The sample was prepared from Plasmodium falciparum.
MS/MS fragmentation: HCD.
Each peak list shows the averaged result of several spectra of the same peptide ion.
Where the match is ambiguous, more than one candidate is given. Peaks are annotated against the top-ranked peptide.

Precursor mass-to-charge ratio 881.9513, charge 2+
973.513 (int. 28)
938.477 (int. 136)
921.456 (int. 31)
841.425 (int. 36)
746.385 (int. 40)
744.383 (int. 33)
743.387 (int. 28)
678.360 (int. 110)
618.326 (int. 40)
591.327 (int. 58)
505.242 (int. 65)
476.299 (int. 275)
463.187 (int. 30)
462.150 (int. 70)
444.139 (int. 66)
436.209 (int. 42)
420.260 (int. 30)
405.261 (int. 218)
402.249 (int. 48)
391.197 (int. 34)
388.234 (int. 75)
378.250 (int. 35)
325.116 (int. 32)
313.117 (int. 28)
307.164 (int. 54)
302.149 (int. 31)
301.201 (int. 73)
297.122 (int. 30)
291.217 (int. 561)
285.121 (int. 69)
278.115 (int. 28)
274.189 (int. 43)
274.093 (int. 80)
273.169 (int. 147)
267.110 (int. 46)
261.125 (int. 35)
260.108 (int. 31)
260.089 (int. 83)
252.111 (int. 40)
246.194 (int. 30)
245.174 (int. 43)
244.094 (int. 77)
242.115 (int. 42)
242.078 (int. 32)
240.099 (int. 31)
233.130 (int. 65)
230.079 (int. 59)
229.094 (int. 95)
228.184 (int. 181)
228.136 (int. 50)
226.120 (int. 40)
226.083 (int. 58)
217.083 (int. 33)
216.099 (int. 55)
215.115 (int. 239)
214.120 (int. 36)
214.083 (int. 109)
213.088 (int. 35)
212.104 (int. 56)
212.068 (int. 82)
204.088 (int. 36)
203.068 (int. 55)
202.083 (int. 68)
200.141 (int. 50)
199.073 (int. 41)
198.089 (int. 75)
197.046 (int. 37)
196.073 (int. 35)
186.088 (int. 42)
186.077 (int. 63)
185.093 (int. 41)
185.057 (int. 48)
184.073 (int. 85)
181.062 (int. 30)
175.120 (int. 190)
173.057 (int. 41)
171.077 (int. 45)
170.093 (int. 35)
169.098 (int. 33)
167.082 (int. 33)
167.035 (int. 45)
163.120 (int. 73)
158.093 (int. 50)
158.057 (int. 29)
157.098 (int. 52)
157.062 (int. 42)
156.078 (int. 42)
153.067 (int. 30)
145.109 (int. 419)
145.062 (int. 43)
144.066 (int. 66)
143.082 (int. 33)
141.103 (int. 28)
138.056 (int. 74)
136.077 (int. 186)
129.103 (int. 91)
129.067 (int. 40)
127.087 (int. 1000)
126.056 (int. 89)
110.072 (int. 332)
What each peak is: whole tag at 145.109, y1 at 175.120, Imm-Y at 136.077, b1 at 273.169, y1-NH3 at 158.093, a1 at 245.174, y6 at 744.383, b5 at 743.387
Sequence: (itraq4)-QINENIYNNINNR (0.90)
Modified residues: an iTRAQ 4-plex tag on the N-terminus; Calculated monoisotopic mass: 1761.8880 Da